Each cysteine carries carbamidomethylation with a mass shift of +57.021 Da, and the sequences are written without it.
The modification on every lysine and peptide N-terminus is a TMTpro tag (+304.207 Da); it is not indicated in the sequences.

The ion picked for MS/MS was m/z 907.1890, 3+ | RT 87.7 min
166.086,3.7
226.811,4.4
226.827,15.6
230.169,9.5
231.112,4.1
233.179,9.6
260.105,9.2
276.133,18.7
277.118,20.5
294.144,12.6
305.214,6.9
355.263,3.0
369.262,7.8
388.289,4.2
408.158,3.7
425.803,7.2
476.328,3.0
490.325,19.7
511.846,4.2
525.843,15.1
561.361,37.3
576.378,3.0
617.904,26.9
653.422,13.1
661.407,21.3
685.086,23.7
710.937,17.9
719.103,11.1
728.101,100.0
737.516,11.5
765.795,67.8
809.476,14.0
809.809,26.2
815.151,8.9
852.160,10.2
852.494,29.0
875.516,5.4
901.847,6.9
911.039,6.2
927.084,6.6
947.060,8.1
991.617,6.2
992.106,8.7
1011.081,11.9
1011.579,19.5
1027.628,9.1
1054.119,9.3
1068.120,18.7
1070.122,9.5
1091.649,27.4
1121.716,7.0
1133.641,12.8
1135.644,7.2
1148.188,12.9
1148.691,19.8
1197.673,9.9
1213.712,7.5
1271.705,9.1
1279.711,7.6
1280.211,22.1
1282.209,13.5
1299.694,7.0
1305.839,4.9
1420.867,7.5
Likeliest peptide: KIEAALADKEAELMQF 99%
Chemical formula: C104[13C]21H206N22[15N]6O35S; Error: +0.1 ppm; Matched intensity: 36%; Backbone bonds with an ion: 13 of 15; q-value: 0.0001; Measured neutral mass: 2718.545 Da
Peak annotations: [(561.361, "b5++"), (1091.649, "b12++"), (617.904, "b6++"), (277.118, "y2-NH3"), (1148.691, "b13++ iso1"), (490.325, "b3++"), (276.133, "y2-H2O"), (710.937, "b8++"), (525.843, "b4++"), (653.422, "b7++"), (1148.188, "b13++"), (294.144, "y2"), (737.516, "b1"), (369.262, "b1++"), (1213.712, "b14++"), (1420.867, "b8"), (425.803, "b2++"), (1121.716, "b5"), (1299.694, "y8"), (305.214, "intact tag"), (927.084, "b9++"), (1305.839, "b7"), (166.086, "y1"), (408.158, "y3-NH3")]

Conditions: Proteolytic enzyme: trypsin. Analysis was carried out on Orbitrap Fusion Lumos.